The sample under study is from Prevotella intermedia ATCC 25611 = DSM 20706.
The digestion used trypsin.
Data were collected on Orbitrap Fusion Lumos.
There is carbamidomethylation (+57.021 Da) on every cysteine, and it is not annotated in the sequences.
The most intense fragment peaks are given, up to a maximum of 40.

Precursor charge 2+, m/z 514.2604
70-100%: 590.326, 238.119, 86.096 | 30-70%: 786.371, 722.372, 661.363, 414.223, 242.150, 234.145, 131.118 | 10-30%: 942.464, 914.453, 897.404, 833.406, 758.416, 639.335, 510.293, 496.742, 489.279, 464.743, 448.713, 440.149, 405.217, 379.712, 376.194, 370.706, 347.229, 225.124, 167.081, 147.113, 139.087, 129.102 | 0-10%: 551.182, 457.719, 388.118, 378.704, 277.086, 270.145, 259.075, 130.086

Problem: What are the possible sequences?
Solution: LQM(ox)EYLSK
Match confidence: 0.99

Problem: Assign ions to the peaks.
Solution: 86.096 (immonium L/I), 129.102 (y1-H2O+), 130.086 (y1-NH3+), 147.113 (y1+), 225.124 (b2-NH3+), 234.145 (y2+), 242.150 (b2+), 347.229 (y3+), 440.149 (int M(ox)EY), 448.713 (y7-H2O++), 457.719 (y7++), 510.293 (y4+), 639.335 (y5+), 722.372 (y6-CH4SO+), 786.371 (y6+), 897.404 (y7-NH3+)

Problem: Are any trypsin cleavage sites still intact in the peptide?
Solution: Missed cleavages: none.

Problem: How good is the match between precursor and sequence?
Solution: From the calculated m/z, 514.2601, an error of +0.6 ppm follows.

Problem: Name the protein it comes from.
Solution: Tetratricopeptide repeat protein (CUC04_04770, A0A2G9IG65), residues 327 to 334 (shared; other genes: 9).